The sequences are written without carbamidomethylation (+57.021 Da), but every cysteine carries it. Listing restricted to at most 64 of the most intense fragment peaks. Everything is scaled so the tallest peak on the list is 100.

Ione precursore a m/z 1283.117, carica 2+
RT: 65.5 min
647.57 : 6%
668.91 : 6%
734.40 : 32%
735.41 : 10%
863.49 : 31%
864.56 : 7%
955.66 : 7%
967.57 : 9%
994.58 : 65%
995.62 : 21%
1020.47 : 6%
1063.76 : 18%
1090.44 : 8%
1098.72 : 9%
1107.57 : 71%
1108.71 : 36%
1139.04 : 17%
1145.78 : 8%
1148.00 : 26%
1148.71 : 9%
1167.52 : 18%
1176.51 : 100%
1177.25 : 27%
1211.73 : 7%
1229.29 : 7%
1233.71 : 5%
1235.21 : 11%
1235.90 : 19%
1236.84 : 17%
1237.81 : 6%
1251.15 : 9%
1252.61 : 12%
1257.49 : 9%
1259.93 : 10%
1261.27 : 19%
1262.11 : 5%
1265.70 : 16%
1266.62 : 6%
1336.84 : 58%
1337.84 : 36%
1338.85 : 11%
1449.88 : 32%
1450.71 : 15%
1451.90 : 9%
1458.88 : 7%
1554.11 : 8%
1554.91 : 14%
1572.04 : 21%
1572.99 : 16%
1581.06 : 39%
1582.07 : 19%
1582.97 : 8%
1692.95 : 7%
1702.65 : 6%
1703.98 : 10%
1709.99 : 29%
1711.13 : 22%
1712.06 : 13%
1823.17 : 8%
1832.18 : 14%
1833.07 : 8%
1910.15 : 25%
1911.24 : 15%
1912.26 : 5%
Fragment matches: 647.57 y6, 734.40 y7 +S, 863.49 y8 +E, 994.58 y9 +M, 1107.57 y10 +L, 1235.90 y11 +K, 1336.84 y12 +T, 668.91 y12 2+, 1449.88 y13 +L, 1581.06 y14 +M, 1709.99 y15 +E, 1823.17 y16 +I, 1910.15 y17 +S, 955.66 y17 2+, 1020.47 y18 2+ +E, 1063.76 y19 2+ +S, 1148.00 y21 2+ +PA, 1176.51 y22 2+ +G, 1458.88 b14, 1572.04 b15 +L, 1832.18 b17 +ME, 1692.95 y15-NH3, 967.57 b10-H2O, 1098.72 b11-H2O, 1211.73 b12-H2O, 1554.11 b15-H2O, 1554.91 b15-NH3, 735.41 y7 13C, 864.56 y8 13C, 995.62 y9 13C, 1108.71 y10 13C, 1236.84 y11 13C, 1337.84 y12 13C, 1450.71 y13 13C, 1572.99 b15 13C, 1582.07 y14 13C, 1711.13 y15 13C, 1833.07 b17 13C, 1911.24 y17 13C
Rank 1: TIGPASESIEMLTKLMESGMNVAR
Match confidence: 99%
Modifications: none; Formula: C107H185N29O37S3; Calculated monoisotopic mass: 2564.2648 Da; Explained intensity: 77%; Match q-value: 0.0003; Source protein: Pyruvate kinase (pyk, P80885); Precursor neutral mass: 2564.219 Da; Termini: one end was not made by the enzyme; Residues whose order the peaks leave open: T1-I2, P4-A5, G19-R24

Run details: The sample under study is from Bacillus subtilis subsp. subtilis str. 168. Conditions of this sample: strain: 168 trp+; material: cells (intracellular proteins); extract: Arg-C digest; method: LTQ Orbitrap Elite, CID. Spectra were acquired by CID fragmentation. Fragment m/z values are accurate only to about 0.5.